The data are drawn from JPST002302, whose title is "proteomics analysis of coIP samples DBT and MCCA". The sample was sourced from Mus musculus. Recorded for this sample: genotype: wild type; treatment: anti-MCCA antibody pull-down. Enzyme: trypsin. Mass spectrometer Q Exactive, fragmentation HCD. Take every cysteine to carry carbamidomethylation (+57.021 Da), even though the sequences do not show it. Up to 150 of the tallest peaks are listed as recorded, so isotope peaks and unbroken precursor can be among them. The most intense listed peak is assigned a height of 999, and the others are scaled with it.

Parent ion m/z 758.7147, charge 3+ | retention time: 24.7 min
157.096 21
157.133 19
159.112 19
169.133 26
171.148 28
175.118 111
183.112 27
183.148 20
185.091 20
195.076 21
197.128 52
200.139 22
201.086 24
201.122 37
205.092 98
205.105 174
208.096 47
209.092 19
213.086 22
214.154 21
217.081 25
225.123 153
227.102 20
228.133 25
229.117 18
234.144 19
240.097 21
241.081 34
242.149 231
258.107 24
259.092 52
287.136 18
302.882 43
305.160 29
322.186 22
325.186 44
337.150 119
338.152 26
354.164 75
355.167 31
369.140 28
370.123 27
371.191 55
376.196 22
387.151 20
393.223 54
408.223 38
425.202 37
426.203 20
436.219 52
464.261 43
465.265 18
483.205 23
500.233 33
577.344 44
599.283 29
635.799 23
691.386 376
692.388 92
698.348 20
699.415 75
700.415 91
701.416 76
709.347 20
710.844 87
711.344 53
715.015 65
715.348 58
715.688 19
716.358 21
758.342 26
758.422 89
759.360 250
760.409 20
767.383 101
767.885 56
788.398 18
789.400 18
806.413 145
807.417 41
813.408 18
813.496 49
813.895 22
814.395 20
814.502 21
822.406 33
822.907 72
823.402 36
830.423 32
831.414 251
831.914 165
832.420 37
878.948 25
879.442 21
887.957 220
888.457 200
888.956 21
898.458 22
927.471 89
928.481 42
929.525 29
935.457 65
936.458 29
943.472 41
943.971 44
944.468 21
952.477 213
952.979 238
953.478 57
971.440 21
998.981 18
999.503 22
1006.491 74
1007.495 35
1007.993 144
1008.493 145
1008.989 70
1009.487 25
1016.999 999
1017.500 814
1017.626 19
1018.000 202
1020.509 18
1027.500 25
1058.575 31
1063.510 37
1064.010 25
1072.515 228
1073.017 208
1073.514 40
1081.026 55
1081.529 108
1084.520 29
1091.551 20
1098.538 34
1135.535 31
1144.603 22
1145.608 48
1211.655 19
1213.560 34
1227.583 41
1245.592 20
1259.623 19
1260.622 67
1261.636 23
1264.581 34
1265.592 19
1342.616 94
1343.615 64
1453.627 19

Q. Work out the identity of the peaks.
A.
y1: 175.118
y2: 322.186
y3: 393.223
y4: 464.261
y5: 577.344
y6: 691.386
y7: 806.413
y8: 935.457
y9: 1006.491
y10: 1135.535
y11: 1264.581
y12²⁺: 710.844
y13²⁺: 767.383
y14²⁺: 831.414
y15²⁺: 887.957
y16²⁺: 952.477
y17²⁺: 1016.999
y18²⁺: 1081.026
b2: 242.149
b3: 371.191
b4: 500.233
y2-NH3: 305.160
y3-NH3: 376.196
y14-H2O²⁺: 822.406
y14-NH3²⁺: 822.907
y15-H2O²⁺: 878.948
y16-H2O²⁺: 943.472
y17-H2O²⁺: 1007.993
y18-NH3²⁺: 1072.515
b2-NH3: 225.123
b3-NH3: 354.164
b4-NH3: 483.205
a2: 214.154
int NL-CO: 200.139
int EA: 201.086
int NL: 228.133
int QE-H2O: 240.097
int EE-H2O: 241.081
int QE: 258.107
int EE: 259.092
int QEE-H2O: 369.140
int QEE: 387.151
b3-NH3+i: 355.167
y4+i: 465.265
y6+i: 692.388
y12²⁺+i: 711.344
y13²⁺+i: 767.885
y7+i: 807.417
y14-NH3²⁺+i: 823.402
y14²⁺+i: 831.914
y14²⁺+2i: 832.420
y15-H2O²⁺+i: 879.442
y15²⁺+i: 888.457
y15²⁺+2i: 888.956
y8+i: 936.458
y16-H2O²⁺+i: 943.971
y16-H2O²⁺+2i: 944.468
y16²⁺+i: 952.979
y16²⁺+2i: 953.478
y9+i: 1007.495
y17-H2O²⁺+i: 1008.493
y17-H2O²⁺+2i: 1008.989
y17-H2O²⁺+3i: 1009.487
y17²⁺+i: 1017.500
y17²⁺+2i: 1018.000
y18-NH3²⁺+i: 1073.017
y18-NH3²⁺+2i: 1073.514
y18²⁺+i: 1081.529
y11+i: 1265.592

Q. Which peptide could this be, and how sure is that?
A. LQEEIQLREEAEN(deam)NLAAFR, probability 95%

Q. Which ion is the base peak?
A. The m/z 1016.999 peak is y17²⁺, meaning the last 17 residues (EEIQLREEAENNLAAFR), charge 2+.

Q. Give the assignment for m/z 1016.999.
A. Identity of m/z 1016.999: y17²⁺ - the last 17 residues (EEIQLREEAENNLAAFR), charge 2+.